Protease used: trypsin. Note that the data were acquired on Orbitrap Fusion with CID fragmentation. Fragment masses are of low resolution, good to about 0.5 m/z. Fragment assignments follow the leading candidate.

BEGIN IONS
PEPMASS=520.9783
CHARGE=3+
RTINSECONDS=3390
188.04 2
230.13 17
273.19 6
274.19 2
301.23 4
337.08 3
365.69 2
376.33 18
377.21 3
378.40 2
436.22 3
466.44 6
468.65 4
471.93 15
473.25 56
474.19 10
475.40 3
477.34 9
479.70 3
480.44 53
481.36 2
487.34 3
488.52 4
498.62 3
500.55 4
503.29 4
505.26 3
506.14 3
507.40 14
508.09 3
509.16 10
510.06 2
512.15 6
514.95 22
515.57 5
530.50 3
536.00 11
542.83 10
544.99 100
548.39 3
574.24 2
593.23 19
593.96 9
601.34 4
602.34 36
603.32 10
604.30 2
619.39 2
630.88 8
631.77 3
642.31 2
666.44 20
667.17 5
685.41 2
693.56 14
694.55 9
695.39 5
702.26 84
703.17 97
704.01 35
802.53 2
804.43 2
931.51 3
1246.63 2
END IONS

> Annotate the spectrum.
a(1) at 273.19; b(1) at 301.23; y(1) at 376.33; y(1) M+1 at 377.21; b(3) at 473.25; b(3) M+1 at 474.19; y(4)^2 or b(5)^2 at 480.44; y(2)-H2O at 487.34; y(2) at 505.26; p-H2O^3 at 514.95; y(5)-H2O^2 at 536.00; y(5)^2 at 544.99; b(7)^2 or y(6)-H2O^2 at 593.23; y(3) or b(4) at 602.34; y(7)^2 at 630.88

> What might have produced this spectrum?
1. [+229.1629]-AGDEK[+229.1629]PEK[+229.1629] (confidence 0.99)

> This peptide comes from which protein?
PEST proteolytic signal-containing nuclear protein (PCNP, Q8WW12), residues 6 to 13.

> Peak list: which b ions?
b1 and b3.

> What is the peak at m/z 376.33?
The peak at m/z 376.33 is y(1): the last residue (K), charge 1+.

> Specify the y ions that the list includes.
y1, y2, y5 and y7.